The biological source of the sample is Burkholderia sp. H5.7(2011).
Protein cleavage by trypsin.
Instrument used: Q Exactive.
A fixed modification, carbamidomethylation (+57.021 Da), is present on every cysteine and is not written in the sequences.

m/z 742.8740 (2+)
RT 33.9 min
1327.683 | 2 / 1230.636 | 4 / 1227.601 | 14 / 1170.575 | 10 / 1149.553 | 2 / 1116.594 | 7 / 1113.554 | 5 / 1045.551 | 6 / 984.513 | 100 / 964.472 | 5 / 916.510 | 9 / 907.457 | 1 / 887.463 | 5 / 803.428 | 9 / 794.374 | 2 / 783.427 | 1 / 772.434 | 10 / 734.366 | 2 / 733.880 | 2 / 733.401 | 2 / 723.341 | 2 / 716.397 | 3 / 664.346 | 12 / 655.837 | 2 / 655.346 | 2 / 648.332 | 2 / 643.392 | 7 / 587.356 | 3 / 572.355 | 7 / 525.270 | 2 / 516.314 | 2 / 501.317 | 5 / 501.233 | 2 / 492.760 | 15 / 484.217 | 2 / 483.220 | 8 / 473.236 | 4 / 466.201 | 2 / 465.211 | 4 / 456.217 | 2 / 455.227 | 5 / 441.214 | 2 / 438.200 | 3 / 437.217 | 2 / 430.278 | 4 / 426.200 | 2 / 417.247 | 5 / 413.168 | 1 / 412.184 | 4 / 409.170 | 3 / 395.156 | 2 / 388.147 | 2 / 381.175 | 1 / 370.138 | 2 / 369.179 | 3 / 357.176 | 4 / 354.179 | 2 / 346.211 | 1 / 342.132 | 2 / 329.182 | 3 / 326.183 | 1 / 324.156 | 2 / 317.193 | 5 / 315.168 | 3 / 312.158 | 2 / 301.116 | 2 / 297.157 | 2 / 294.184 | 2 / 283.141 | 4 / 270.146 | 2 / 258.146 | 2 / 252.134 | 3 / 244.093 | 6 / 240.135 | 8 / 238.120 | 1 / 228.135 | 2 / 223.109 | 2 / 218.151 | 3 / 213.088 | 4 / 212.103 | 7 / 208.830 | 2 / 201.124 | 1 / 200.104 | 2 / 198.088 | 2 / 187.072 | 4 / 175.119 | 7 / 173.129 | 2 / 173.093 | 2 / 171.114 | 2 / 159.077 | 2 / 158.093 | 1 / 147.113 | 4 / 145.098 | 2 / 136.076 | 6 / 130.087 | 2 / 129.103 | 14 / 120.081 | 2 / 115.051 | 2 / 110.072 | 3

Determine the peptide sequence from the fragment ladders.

The precursor at m/z 742.8740, charge 2+, has a neutral mass of 1483.733 Da.

For the y series, read from the C-terminus and start from water plus a proton (19.018):
y1 175.119: +156.101 = R
y3 317.193: +142.074 = maybe A + A
y4 430.278: +113.085 = L/I
y5 501.317: +71.039 = A
y6 572.355: +71.038 = A
y7 643.392: +71.037 = A
y8 772.434: +129.042 = E
y9 887.463: +115.029 = D
y10 984.513: +97.050 = P
y11 1113.554: +129.041 = E
y12 1170.575: +57.021 = G
y13 1227.601: +57.026 = G
What is left from the last y ion to MH+: 257.14 = a gap that fits E + K, or R + T (order open)

In the b series, reading runs from the N-terminus and begins at a proton (1.007):
b? 258.146: +257.139 = a gap that fits E + K, or R + T (order open)
b? 315.168: +57.022 = G
b? 501.233: +186.065 = a gap that fits W, or A + D, or E + G (order open)

Combined: {257.139}GGEPDEAAAL{142.074}R. These steps give only the mass of each gap. L = Leu or Ile.

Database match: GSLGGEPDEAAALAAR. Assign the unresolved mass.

GSL weighs 257.138, for the gap of 257.139.
AA weighs 142.074, for the gap of 142.074.
Calculated mass 1483.727 Da; observed 1483.733 Da.

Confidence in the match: very strong
Fragment assignments: 175.119: y1; 317.193: y3; 430.278: y4; 501.317: y5; 572.355: y6; 643.392: y7; 772.434: y8; 887.463: y9; 984.513: y10; 492.760: y10(2+); 1113.554: y11; 1170.575: y12; 1227.601: y13; 258.146: b3; 315.168: b4; 501.233: b6; 158.093: y1-NH3; 240.135: b3-H2O; 297.157: b4-H2O; 354.179: b5-H2O; 483.220: b6-H2O; 473.236: a6; 734.366: precursor-NH3(2+); 115.051: internal-GG; 159.077: internal-GE-CO; 171.114: internal-LG; 173.129: internal-SL-CO; 187.072: internal-GE; 201.124: internal-SL; 213.088: internal-PD; 228.135: internal-LGG; 244.093: internal-GGE; 342.132: internal-EPD; 357.176: internal-LGGE; 413.168: internal-PDEA